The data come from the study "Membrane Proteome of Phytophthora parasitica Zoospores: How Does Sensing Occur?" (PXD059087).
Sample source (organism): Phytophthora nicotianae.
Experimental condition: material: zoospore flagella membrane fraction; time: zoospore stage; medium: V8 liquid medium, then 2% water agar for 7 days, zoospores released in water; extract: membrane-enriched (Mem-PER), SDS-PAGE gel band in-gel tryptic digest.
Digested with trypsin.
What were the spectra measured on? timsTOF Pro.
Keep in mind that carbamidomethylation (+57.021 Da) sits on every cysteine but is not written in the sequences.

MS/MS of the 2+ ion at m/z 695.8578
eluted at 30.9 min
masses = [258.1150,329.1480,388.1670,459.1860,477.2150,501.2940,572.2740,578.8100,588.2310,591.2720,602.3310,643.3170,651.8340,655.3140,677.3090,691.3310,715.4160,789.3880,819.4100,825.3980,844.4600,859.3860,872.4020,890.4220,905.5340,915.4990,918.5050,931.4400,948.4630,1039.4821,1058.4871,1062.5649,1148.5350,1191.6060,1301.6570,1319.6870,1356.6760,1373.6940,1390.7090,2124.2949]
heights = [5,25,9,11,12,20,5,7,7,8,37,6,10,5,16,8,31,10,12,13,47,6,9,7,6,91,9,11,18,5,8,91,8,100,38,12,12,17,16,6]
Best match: AQEFAELTWAPK - 0.99
Modifications: none | Chemical formula: C65H95N15O19 | Calculated mass: 1389.6929 Da | Error: +5.9 ppm | Matched intensity: 69% | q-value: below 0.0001 | Measured neutral mass: 1389.701 Da | Order not fixed by the main ion series: W9-K12
Peak identities:
329.1480 b3
459.1860 b4-NH3
602.3310 y5
651.8340 y11-NH3(2+)
715.4160 y6
789.3880 b7
844.4600 y7
890.4220 b8
915.4990 y8
1058.4871 b9-H2O
1062.5649 y9
1191.6060 y10
1301.6570 y11-H2O
1319.6870 y11
1390.7090 precursor